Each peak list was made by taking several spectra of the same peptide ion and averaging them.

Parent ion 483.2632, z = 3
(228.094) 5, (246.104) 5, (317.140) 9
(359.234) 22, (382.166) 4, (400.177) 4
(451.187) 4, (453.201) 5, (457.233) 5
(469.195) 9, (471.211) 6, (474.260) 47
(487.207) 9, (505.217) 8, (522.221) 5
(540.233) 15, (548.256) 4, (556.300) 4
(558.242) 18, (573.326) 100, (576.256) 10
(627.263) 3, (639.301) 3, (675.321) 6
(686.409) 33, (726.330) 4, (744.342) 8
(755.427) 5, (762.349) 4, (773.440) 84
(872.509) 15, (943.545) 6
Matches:
#1 SSAASTAVSIVDAIR - 99%
Share of listed intensity explained: 86%
From protein: Malate dehydrogenase [NADP], chloroplastic (P15719)
Location: 322-336
Peak identities:
359.234  y3
474.260  y4
573.326  y5
686.409  y6
773.440  y7
872.509  y8
943.545  y9
246.104  b3
317.140  b4
505.217  b6
576.256  b7
675.321  b8
762.349  b9
457.233  y4-17
556.300  y5-17
755.427  y7-18
228.094  b3-18
487.207  b6-18
558.242  b7-18
744.342  b9-18
548.256  a7

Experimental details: Source species: Zea mays. Tandem mass spectra were obtained by CID.